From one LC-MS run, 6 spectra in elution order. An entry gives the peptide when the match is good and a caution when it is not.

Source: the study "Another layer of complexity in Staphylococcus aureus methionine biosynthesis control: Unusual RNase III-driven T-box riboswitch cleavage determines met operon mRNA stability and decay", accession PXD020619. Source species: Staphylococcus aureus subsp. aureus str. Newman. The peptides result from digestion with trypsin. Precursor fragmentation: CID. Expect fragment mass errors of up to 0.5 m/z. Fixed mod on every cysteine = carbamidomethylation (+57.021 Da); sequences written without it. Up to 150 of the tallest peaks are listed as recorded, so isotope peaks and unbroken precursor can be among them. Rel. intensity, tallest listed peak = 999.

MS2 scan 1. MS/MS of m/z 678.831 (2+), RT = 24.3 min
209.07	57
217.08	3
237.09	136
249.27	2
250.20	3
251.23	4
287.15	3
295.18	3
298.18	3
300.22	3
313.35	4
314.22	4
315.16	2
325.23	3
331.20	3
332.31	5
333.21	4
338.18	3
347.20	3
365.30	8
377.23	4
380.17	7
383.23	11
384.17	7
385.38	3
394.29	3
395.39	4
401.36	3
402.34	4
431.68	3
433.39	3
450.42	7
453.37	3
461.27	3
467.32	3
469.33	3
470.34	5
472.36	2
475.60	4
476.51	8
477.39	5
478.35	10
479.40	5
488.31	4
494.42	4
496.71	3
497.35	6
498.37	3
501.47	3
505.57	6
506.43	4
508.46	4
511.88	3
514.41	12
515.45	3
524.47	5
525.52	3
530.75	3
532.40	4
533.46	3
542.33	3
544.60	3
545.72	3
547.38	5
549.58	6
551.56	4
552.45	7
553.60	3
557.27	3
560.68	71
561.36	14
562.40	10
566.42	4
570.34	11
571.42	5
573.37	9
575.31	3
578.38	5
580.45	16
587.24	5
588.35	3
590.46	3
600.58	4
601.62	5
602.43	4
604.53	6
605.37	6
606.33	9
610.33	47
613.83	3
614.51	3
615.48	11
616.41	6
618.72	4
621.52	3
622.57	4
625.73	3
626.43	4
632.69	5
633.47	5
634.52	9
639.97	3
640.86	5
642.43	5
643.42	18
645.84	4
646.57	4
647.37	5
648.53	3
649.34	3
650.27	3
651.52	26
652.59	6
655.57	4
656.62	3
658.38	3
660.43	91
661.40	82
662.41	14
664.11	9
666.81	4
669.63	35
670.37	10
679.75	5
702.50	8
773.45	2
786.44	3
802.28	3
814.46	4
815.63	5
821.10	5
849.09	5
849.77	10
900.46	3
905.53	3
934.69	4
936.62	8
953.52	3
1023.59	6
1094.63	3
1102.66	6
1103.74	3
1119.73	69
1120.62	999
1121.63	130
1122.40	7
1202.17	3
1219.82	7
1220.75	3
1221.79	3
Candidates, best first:
- HVPSSFNSQSTR(+10.01)	tentative
Peaks accounted for: 209.07 is a2; 237.09 is b2; 560.68 is y10²⁺; 610.33 is y11²⁺; 1120.62 is y10; 1121.63 is y10 iso1

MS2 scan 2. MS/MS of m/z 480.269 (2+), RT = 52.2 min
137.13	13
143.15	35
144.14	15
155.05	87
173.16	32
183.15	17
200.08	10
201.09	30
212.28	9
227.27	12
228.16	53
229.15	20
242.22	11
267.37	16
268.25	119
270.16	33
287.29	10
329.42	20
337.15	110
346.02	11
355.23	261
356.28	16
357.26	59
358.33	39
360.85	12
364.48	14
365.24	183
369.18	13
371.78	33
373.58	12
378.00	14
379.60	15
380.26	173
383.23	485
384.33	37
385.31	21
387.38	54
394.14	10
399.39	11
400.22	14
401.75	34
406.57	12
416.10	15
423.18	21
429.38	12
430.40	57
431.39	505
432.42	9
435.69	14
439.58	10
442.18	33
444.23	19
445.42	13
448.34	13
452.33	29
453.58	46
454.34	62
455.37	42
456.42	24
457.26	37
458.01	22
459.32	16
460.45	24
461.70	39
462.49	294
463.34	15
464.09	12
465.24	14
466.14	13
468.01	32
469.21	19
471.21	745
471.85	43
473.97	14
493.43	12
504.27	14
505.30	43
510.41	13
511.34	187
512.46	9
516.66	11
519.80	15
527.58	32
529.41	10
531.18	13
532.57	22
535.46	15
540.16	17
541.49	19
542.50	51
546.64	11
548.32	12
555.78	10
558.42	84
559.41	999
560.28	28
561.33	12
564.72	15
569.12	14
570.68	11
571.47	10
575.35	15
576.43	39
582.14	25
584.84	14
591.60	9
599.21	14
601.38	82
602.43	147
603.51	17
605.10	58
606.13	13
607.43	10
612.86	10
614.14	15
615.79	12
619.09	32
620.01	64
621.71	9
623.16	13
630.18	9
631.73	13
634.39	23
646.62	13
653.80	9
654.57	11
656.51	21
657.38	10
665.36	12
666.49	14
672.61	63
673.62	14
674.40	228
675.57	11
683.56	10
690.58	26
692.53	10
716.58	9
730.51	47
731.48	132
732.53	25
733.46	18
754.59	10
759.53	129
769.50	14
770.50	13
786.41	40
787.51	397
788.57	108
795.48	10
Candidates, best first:
- EASIQYLK(+8.01)	firm
Formula: C37[13C]6H70N8[15N]2O14; Calculated monoisotopic mass: 958.5215 Da
Peaks accounted for: 173.16 is a2; 201.09 is b2; 268.25 is y2; 270.16 is b3-H2O; 380.26 is y6²⁺; 383.23 is b4-H2O; 384.33 is b4-H2O iso1; 431.39 is y3; 432.42 is y3 iso1; 471.21 is prec-H2O²⁺; 511.34 is b5-H2O; 512.46 is b5-H2O iso1; 559.41 is y4; 560.28 is y4 iso1; 674.40 is b6-H2O; 675.57 is b6-H2O iso1; 759.53 is y6; 787.51 is b7-H2O; 788.57 is b7-H2O iso1

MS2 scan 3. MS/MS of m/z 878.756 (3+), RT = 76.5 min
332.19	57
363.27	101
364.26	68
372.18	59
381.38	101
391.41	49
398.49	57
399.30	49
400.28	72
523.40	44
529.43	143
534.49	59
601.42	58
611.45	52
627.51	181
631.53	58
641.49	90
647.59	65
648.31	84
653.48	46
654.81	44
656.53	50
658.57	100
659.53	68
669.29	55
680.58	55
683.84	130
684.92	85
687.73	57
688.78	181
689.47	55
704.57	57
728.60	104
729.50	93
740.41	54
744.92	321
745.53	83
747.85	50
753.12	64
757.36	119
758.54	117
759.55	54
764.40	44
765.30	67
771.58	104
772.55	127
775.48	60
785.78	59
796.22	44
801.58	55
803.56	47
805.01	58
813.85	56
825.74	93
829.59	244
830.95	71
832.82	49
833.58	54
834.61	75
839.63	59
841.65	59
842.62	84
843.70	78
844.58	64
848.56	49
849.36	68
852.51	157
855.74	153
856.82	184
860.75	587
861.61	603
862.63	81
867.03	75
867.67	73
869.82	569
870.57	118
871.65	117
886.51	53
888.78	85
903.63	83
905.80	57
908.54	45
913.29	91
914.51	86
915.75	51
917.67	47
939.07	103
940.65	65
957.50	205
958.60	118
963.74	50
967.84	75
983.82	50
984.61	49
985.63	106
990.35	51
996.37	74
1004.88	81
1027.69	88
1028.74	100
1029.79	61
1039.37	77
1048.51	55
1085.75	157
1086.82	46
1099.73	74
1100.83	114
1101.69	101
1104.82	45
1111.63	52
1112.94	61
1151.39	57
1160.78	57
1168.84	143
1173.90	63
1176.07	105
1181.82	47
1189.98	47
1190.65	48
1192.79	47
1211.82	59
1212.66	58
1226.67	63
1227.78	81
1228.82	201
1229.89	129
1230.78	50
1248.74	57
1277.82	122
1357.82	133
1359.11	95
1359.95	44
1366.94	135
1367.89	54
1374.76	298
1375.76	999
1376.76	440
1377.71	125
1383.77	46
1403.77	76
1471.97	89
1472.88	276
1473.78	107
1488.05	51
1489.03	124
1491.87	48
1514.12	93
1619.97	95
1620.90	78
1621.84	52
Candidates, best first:
- MK(+8.01)QQNYINETQYQQAMSQLNR(+10.01)	good
Formula: C97[13C]12H174N28[15N]6O37S2; Calculated monoisotopic mass: 2633.2445 Da
Peaks accounted for: 523.40 is y4-NH3; 627.51 is y5; 758.54 is y6; 759.55 is y6 iso1; 775.48 is b12²⁺; 801.58 is b6; 829.59 is y7; 839.63 is b13²⁺; 860.75 is y14²⁺; 903.63 is b14²⁺; 917.67 is y15²⁺; 939.07 is b15²⁺; 957.50 is y8; 958.60 is y8 iso1; 1004.88 is b16²⁺; 1028.74 is b8; 1029.79 is b8 iso1; 1085.75 is y9; 1086.82 is y9 iso1; 1168.84 is b19²⁺; 1248.74 is y10

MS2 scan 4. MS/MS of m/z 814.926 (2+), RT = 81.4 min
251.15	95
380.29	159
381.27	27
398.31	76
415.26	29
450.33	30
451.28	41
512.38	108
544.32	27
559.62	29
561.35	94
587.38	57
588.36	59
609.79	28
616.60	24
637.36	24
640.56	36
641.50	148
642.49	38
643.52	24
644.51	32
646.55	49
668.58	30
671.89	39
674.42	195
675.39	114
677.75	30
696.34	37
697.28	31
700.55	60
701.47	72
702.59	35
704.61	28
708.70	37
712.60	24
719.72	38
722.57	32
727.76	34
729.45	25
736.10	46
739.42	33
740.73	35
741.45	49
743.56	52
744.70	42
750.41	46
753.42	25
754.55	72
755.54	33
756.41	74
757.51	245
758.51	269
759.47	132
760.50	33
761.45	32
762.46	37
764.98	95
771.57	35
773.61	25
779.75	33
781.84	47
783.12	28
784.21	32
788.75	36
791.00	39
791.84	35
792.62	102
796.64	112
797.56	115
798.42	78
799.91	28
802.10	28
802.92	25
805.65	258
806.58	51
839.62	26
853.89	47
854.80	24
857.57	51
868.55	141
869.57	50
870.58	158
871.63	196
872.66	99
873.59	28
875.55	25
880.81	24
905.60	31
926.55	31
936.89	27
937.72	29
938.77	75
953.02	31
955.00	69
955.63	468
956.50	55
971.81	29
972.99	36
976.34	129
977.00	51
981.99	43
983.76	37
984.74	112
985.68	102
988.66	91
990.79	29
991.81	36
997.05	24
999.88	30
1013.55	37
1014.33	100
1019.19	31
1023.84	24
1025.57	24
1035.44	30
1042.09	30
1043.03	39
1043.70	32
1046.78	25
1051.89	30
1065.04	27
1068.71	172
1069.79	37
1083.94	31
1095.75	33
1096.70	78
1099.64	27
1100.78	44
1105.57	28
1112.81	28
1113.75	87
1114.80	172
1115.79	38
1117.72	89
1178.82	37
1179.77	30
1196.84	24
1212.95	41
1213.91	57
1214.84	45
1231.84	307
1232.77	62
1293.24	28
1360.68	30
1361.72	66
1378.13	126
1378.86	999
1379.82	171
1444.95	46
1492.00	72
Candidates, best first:
- HIFYLSNIENNVR(+10.01)	firm
Formula: C67[13C]6H111N17[15N]4O21; Calculated monoisotopic mass: 1627.8346 Da
Peaks accounted for: 251.15 is b2; 380.29 is b3-H2O; 381.27 is b3-H2O iso1; 512.38 is y4; 561.35 is b4; 641.50 is y5; 642.49 is y5 iso1; 646.55 is a5; 674.42 is b5; 743.56 is b6-H2O; 754.55 is y6; 755.54 is y6 iso1; 857.57 is b7-H2O; 868.55 is y7; 869.57 is y7 iso1; 875.55 is b7; 955.63 is y8; 956.50 is y8 iso1; 988.66 is b8; 1068.71 is y9; 1069.79 is y9 iso1; 1117.72 is b9; 1231.84 is y10; 1232.77 is y10 iso1; 1378.86 is y11; 1379.82 is y11 iso1; 1444.95 is b12; 1492.00 is y12

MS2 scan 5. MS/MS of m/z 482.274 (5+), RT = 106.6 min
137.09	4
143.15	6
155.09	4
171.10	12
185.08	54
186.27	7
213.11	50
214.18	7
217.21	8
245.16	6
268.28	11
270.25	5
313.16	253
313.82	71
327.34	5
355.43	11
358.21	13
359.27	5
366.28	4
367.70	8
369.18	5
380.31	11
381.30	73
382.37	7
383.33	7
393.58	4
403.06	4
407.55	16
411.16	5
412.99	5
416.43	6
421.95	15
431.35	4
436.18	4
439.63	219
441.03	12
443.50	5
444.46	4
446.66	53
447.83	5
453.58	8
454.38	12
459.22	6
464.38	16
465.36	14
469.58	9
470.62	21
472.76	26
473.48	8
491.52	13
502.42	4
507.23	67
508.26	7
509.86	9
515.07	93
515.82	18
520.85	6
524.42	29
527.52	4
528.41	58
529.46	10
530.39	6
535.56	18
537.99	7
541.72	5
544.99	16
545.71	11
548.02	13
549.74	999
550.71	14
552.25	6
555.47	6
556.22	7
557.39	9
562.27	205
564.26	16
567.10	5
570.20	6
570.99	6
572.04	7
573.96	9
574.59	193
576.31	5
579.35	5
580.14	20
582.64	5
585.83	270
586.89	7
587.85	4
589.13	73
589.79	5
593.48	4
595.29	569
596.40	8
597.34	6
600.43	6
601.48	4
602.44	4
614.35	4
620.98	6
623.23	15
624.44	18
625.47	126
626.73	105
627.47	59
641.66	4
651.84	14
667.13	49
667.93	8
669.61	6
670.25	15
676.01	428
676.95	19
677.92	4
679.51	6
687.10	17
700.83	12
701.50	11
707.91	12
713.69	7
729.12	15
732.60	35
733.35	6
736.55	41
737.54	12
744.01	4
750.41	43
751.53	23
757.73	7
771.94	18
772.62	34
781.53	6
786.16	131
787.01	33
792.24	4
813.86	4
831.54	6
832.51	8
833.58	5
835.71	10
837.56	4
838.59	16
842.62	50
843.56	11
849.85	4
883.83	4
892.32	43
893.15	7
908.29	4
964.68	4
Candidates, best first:
- IVGLFITHGHEDHIGGVPFLLK(+8.01)	firm
Formula: C108[13C]6H175N27[15N]2O28; Calculated monoisotopic mass: 2406.3303 Da
Peaks accounted for: 185.08 is a2; 213.11 is b2; 313.16 is y5²⁺; 381.30 is y3; 382.37 is y3 iso1; 528.41 is y4; 529.46 is y4 iso1; 549.74 is y15-H2O³⁺ or y15-NH3³⁺; 562.27 is b16³⁺; 595.29 is b17³⁺; 625.47 is y5; 626.73 is y17³⁺; 667.13 is y12²⁺; 676.01 is y18³⁺; 732.60 is y20³⁺; 842.62 is b16²⁺; 892.32 is b17²⁺

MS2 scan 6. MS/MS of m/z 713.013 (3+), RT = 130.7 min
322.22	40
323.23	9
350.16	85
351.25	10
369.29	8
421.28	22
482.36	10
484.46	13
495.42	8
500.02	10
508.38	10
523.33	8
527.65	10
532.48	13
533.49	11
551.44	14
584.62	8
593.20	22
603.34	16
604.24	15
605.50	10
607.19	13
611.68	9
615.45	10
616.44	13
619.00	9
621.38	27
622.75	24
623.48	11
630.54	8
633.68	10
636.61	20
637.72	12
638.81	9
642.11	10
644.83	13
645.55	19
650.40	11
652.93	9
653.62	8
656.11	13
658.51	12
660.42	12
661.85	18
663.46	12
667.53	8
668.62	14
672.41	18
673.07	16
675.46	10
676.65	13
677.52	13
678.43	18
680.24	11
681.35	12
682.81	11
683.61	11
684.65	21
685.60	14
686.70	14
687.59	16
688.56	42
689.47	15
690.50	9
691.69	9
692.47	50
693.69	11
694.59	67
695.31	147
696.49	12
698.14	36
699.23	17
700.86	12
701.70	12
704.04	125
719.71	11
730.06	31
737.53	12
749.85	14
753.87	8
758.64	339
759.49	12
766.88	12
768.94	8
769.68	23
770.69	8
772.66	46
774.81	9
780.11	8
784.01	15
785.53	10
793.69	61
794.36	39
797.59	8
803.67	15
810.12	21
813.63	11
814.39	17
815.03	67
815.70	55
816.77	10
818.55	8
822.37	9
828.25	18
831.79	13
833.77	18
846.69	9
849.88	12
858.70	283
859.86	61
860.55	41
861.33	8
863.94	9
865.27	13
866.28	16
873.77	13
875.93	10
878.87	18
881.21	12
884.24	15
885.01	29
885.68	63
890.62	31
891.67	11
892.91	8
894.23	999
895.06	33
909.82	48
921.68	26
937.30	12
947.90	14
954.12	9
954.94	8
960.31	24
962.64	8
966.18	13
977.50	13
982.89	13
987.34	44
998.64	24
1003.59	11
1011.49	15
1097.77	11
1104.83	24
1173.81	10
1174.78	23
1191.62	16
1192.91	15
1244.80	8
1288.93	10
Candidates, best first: unknown